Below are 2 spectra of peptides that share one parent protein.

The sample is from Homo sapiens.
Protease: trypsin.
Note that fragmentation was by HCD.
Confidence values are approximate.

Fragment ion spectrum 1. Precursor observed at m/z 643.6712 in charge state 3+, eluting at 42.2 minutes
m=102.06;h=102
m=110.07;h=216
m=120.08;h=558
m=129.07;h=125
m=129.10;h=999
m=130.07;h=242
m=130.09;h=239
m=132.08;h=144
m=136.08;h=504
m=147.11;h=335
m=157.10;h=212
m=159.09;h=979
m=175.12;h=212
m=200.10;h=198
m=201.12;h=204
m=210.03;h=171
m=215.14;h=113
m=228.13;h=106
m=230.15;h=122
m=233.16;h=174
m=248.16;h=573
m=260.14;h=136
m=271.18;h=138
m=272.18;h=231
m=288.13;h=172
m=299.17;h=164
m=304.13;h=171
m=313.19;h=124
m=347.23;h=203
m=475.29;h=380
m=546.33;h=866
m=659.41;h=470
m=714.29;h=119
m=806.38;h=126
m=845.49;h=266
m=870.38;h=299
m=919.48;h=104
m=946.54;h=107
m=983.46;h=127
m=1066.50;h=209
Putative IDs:
#1 GVM(ox)LSHDNITWIAGAVTK (0.99)
Ions assigned:
- 110.07: immonium H
- 129.07: internal AG
- 129.10: a2
- 130.09: y1-NH3
- 147.11: y1
- 157.10: b2
- 159.09: immonium W
- 200.10: internal AGA
- 201.12: y4-NH3++
- 215.14: internal IT
- 228.13: internal NI
- 230.15: y2-H2O
- 248.16: y2
- 260.14: internal TW-CO
- 288.13: internal TW
- 299.17: internal AGAV
- 304.13: b3
- 313.19: internal IAGA
- 347.23: y3
- 475.29: y5
- 546.33: y6
- 659.41: y7
- 806.38: b8-CH4SO
- 845.49: y8
- 870.38: b8
- 946.54: y9
- 983.46: b9
- 1066.50: b10-H2O

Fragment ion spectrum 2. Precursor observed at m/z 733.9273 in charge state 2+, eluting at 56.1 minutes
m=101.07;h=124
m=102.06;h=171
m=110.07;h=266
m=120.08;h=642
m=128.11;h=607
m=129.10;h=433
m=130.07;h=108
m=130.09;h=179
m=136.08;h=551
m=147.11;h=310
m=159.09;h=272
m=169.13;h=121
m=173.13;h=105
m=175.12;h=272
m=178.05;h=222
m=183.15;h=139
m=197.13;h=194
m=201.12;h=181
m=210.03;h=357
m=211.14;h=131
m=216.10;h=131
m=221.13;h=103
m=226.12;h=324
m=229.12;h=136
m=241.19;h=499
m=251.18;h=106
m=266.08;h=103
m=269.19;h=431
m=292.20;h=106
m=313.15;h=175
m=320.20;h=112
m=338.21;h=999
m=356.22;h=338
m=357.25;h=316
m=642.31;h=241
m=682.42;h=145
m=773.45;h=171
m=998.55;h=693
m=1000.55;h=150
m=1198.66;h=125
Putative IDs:
#1 (ac)-ILSIPQSSLEPLK (0.99)
Ions assigned:
- 101.07: immonium Q
- 102.06: immonium E
- 128.11: a1
- 129.10: y1-H2O
- 130.09: y1-NH3
- 147.11: y1
- 173.13: internal LS-CO
- 183.15: internal IP-CO
- 201.12: internal LS
- 211.14: internal IP
- 216.10: internal QS
- 226.12: internal PQ
- 241.19: a2
- 251.18: b2-H2O
- 269.19: b2
- 313.15: internal PQS
- 338.21: b3-H2O
- 356.22: b3
- 357.25: y3
- 642.31: internal PQSSLE
- 773.45: y7
- 998.55: y9

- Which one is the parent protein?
  Long-chain-fatty-acid--CoA ligase ACSBG2 (ACSBG2, Q5FVE4).

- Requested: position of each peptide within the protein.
  ILSIPQSSLEPLK (167-179), GVMLSHDNITWIAGAVTK (239-256).

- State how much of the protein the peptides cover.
  Sequence coverage is 5% (31 of 666 residues).